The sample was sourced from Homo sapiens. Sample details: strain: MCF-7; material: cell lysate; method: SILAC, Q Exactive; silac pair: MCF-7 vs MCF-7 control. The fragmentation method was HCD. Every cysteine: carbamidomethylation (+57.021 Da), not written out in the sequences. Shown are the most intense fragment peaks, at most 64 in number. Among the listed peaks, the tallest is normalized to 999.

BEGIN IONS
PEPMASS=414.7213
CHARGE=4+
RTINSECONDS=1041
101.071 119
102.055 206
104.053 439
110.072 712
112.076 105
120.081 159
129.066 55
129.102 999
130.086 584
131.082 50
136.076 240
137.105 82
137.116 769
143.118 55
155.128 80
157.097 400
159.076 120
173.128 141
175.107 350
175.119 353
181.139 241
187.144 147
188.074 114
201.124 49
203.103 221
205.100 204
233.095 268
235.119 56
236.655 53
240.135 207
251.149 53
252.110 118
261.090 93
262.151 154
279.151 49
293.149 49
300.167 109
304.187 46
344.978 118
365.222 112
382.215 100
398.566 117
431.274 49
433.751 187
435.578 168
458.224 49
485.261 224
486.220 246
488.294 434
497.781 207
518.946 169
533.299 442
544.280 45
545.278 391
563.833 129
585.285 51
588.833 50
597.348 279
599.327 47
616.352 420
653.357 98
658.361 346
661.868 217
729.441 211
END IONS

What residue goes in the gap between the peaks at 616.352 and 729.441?
Between the peaks lies a gap of 113.089, matching leucine or isoleucine (L/I), for which the residue mass is 113.084.

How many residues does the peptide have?
The peptide has 16 residues.

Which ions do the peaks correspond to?
175.119 is y1 | 431.274 is y4 | 488.294 is y5 | 616.352 is y6 | 729.441 is y7 | 365.222 is y7^2 | 433.751 is y8^2 | 497.781 is y10^2 | 533.299 is y11^2 | 597.348 is y12^2 | 398.566 is y12^3 | 661.868 is y13^2 | 485.261 is y14^3 | 518.946 is y15^3 | 203.103 is b2 | 599.327 is y6-NH3 | 300.167 is y6-NH3^2 | 588.833 is y12-NH3^2 | 653.357 is y13-NH3^2 | 175.107 is a2 | 129.066 is AG internal | 205.100 is TM-CO internal | 233.095 is TM internal | 251.149 is HL internal | 261.090 is ME internal | 101.071 is imm(Q) | 102.055 is imm(E) | 104.053 is imm(M) | 110.072 is imm(H)

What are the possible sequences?
TTMEKAGAHLQGGAKR
Chance of being right: 99%
Also possible: none

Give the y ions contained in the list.
y1, y4, y5, y6, y7, y8, y10, y11, y12, y13, y14 and y15.